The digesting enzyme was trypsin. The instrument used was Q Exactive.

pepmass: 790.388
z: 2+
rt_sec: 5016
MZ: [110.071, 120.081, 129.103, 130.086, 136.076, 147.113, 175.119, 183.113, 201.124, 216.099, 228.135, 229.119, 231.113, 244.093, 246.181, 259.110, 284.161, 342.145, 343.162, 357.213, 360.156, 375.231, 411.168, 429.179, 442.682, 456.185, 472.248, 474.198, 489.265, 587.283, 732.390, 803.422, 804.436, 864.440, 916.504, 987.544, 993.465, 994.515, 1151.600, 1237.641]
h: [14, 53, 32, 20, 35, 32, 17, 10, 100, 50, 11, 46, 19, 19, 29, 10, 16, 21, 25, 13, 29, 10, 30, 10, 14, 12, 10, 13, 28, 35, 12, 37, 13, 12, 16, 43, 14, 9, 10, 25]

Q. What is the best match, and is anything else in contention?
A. [-17.0265]-QFTNLEEFVNEVK - 99%

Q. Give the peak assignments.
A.
| m/z | ion |
|---|---|
| 120.081 | F immonium |
| 129.103 | y1-H2O |
| 130.086 | y1-NH3 |
| 147.113 | y1 |
| 231.113 | a2 |
| 246.181 | y2 |
| 259.110 | b2 |
| 342.145 | b3-H2O |
| 343.162 | internal VNE |
| 357.213 | y3-H2O |
| 360.156 | b3 |
| 456.185 | b4-H2O |
| 472.248 | y4-NH3 |
| 474.198 | b4 |
| 489.265 | y4 |
| 587.283 | b5 |
| 864.440 | y7 |
Looks chimeric with: DILSYAIAVEELSR (2+), giving y1 175.119, b2 229.119, y6 732.390, y7 803.422, y8 916.504, y9 987.544, y11 1237.641